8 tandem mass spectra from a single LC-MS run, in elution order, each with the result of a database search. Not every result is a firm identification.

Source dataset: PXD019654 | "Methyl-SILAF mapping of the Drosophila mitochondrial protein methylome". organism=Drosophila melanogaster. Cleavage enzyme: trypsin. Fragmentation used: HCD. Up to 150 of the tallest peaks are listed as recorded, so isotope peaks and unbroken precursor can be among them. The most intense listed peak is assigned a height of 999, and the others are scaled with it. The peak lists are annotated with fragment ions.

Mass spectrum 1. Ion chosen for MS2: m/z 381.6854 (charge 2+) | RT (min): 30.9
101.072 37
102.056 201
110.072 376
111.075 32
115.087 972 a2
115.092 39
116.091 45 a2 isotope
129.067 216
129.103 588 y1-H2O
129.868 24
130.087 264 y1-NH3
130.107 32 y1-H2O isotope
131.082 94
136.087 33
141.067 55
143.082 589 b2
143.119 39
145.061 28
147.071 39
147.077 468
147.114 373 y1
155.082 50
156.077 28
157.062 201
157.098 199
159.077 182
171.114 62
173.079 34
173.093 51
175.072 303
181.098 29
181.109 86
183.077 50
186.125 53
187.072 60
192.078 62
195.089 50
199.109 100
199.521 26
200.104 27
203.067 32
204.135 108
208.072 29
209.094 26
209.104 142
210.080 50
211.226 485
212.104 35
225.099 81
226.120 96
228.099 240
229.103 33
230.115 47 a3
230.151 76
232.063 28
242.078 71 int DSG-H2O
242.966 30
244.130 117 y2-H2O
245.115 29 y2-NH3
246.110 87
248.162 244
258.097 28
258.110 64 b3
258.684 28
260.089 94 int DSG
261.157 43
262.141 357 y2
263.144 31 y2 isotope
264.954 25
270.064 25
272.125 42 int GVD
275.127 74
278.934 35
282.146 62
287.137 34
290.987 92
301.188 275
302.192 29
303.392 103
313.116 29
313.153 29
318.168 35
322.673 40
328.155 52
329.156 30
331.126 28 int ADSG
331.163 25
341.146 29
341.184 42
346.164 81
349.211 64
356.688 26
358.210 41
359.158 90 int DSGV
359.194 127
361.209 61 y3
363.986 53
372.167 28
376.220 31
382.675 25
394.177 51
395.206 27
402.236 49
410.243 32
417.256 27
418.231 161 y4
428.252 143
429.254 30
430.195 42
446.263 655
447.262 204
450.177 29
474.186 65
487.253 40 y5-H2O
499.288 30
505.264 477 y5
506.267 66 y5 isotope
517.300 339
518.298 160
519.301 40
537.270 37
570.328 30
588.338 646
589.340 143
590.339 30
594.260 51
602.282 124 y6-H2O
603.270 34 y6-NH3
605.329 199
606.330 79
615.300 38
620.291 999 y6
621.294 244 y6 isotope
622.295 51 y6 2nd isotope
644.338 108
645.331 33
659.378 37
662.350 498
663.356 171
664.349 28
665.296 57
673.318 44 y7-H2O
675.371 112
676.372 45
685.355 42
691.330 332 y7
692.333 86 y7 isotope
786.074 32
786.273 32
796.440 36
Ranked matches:
1) AADSGVDK	0.99

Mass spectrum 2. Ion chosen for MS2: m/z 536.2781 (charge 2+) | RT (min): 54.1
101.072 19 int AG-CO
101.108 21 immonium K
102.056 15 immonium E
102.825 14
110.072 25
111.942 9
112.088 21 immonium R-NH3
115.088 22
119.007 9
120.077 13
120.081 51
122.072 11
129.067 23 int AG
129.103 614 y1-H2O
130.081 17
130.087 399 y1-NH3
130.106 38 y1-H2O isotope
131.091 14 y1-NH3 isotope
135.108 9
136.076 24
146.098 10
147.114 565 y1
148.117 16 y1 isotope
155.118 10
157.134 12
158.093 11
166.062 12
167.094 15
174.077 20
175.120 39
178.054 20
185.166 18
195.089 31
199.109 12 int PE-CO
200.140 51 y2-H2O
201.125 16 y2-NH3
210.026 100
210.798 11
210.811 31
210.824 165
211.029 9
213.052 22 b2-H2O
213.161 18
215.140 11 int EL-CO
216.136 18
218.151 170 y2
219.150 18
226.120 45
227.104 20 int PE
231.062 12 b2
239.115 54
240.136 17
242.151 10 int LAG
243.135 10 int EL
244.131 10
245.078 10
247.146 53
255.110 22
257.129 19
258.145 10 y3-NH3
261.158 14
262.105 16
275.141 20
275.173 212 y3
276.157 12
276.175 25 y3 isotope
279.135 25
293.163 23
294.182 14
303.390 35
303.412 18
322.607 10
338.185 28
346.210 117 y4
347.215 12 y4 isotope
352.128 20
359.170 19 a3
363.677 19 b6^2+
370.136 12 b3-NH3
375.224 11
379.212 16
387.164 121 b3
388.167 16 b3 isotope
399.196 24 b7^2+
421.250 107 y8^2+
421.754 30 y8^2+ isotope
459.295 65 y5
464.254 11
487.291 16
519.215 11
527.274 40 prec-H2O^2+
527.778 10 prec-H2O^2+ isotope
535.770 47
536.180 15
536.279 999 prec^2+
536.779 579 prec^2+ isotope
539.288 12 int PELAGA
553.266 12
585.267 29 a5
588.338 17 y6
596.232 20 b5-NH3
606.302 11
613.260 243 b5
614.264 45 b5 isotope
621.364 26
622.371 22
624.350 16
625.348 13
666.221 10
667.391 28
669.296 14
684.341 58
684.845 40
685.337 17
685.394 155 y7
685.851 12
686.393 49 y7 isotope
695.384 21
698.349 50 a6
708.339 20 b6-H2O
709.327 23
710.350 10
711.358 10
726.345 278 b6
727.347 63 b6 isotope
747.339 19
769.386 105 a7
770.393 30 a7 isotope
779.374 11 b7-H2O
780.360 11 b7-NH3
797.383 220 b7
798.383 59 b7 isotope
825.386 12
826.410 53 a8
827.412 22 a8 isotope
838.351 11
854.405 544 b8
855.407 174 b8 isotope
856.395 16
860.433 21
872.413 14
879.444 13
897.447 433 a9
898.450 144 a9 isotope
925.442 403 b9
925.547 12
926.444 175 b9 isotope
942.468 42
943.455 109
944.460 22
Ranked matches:
1) [+27.9949]-SDRPELAGAK	0.85
2) something else	0.15

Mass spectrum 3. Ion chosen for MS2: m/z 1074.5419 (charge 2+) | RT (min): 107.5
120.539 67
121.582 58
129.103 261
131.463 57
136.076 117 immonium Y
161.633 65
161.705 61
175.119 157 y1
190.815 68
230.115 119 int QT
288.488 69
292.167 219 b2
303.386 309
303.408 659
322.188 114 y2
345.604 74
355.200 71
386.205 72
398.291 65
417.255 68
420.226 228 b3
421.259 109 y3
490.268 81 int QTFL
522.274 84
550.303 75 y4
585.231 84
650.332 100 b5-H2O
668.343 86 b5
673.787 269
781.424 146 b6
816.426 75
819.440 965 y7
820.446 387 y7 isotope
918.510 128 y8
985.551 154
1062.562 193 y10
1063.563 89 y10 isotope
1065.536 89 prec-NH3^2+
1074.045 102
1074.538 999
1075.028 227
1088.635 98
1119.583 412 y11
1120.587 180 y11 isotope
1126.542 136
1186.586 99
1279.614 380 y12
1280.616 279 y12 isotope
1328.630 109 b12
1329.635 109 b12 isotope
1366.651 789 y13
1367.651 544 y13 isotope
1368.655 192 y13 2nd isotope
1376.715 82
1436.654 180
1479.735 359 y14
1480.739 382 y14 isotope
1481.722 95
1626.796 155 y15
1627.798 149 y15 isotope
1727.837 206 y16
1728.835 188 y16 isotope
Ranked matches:
1) YKQTFLSC[+57.0215]GGSVPTAEVFR picked at isotope +1	0.99

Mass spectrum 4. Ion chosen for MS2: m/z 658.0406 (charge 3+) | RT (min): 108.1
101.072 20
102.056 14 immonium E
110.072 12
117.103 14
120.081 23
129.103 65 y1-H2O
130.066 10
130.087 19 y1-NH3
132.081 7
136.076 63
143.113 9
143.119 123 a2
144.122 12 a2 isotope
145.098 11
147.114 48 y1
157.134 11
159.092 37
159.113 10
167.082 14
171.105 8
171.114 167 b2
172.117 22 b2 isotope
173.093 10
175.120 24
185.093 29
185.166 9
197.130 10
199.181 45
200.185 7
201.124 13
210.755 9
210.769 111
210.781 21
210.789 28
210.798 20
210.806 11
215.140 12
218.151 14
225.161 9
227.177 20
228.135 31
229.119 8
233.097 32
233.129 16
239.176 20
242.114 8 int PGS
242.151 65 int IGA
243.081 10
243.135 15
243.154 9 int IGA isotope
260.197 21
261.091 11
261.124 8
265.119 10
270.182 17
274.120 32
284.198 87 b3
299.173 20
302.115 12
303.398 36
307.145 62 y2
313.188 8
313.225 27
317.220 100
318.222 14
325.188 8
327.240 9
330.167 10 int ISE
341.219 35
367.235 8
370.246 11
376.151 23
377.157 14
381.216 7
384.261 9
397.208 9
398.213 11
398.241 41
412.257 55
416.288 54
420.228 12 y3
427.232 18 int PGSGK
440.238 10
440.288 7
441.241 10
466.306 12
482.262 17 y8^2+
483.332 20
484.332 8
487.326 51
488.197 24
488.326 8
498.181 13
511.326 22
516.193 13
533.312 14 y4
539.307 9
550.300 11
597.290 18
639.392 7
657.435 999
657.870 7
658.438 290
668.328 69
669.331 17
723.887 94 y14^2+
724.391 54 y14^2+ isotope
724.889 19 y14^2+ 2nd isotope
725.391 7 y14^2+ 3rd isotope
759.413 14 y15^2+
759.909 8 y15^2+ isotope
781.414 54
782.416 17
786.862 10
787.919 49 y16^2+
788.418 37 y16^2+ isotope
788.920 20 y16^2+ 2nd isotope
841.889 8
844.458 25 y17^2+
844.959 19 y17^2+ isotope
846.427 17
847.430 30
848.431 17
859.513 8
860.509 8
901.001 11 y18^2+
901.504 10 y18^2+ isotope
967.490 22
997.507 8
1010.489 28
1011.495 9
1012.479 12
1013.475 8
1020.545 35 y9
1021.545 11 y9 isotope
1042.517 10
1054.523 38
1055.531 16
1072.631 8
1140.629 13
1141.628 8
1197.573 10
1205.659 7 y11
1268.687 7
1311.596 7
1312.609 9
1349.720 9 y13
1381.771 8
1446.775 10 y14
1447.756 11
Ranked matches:
1) AVIIGAPGSGKGTISELIC[+57.0215]K picked at isotope +1	0.99

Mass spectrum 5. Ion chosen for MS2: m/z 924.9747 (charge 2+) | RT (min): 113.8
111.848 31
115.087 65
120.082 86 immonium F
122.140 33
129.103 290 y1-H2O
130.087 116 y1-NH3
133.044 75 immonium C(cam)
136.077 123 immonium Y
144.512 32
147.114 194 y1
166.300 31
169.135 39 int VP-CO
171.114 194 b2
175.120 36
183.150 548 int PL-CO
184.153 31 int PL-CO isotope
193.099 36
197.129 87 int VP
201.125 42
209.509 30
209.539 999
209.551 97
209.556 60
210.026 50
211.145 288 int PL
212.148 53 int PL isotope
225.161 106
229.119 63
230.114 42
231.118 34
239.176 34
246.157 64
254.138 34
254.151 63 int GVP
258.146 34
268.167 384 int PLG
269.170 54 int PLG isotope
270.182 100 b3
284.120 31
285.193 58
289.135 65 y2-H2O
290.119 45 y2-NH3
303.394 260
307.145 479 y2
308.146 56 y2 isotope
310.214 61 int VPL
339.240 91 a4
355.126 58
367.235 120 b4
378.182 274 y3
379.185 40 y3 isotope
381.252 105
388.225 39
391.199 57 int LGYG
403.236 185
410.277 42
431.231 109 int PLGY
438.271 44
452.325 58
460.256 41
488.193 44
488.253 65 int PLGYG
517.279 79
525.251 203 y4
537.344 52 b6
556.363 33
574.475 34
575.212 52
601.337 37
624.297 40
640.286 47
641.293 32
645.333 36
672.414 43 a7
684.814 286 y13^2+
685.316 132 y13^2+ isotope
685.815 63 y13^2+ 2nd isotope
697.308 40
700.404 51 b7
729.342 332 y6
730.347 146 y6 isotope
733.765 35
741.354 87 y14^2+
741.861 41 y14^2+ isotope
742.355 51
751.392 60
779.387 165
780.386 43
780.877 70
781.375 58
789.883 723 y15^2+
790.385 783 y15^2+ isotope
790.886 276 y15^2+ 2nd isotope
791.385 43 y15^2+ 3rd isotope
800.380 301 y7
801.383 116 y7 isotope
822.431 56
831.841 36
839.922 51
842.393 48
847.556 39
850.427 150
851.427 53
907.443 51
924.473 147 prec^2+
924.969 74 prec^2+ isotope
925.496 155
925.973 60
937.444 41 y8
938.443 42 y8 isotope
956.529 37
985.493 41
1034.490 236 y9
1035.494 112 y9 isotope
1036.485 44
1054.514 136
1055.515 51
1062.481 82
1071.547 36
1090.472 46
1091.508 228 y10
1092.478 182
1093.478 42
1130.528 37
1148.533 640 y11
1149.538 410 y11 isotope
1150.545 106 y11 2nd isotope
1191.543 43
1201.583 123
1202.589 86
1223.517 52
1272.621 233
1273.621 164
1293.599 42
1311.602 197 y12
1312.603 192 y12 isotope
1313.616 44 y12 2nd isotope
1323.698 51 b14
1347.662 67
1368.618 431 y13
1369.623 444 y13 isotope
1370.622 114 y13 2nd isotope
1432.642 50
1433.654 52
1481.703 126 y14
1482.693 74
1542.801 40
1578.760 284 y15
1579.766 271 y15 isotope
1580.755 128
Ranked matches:
1) LGVPLGYGGPHAGFFAC[+57.0215]K picked at isotope +1	0.99

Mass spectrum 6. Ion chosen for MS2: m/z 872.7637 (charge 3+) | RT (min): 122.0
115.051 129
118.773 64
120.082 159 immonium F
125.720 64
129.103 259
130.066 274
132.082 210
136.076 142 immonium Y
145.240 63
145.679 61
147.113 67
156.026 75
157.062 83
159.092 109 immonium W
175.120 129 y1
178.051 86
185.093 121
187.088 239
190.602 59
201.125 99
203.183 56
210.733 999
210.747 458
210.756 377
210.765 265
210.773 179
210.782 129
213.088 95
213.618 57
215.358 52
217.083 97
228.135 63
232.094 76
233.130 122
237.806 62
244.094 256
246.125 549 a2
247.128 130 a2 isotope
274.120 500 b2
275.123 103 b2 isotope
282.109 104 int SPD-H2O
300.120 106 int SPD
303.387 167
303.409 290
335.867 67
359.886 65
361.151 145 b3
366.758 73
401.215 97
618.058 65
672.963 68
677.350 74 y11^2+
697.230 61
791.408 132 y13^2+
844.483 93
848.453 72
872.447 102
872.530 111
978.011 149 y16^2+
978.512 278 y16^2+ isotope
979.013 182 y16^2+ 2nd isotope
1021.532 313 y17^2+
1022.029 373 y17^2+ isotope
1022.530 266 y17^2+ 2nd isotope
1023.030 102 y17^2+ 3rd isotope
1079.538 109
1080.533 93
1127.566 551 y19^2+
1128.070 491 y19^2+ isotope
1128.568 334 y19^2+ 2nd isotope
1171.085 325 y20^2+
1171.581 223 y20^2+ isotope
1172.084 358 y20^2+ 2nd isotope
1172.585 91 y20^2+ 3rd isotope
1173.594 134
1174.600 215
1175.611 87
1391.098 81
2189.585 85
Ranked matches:
1) SWSPDSPYIVEGLRPQTEYSFR picked at isotope +2	0.90

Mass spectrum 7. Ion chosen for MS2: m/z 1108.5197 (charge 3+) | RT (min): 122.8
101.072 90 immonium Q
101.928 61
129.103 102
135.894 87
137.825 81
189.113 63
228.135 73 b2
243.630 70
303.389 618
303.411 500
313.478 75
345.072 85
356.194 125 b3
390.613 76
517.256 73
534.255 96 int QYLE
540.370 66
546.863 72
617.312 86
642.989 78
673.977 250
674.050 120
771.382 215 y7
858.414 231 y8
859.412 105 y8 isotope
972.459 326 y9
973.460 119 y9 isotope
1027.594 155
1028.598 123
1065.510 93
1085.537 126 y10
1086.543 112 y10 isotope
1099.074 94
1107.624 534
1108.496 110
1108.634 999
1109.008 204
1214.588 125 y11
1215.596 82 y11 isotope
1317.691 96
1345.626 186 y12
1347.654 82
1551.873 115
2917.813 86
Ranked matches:
1) INQYLEPHFQSSGC[+57.0215]DTVMELNSGAGYFTR picked at isotope +2	0.90

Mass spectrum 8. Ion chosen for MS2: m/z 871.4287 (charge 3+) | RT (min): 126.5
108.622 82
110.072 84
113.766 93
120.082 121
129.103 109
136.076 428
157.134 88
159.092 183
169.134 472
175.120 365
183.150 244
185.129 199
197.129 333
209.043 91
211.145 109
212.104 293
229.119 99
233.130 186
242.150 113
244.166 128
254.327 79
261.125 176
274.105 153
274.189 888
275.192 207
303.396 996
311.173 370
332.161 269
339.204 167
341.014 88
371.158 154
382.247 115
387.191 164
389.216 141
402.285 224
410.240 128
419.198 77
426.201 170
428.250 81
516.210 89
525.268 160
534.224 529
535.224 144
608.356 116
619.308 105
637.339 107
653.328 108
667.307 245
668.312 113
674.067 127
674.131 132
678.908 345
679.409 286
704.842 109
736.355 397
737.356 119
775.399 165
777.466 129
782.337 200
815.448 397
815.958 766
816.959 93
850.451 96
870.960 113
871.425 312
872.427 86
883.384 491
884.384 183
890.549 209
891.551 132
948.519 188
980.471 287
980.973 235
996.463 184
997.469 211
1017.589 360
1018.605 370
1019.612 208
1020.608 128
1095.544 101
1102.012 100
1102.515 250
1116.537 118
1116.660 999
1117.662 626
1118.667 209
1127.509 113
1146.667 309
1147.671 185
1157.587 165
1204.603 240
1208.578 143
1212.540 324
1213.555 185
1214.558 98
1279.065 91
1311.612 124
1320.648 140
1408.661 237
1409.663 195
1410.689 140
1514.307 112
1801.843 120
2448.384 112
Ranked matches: no confident match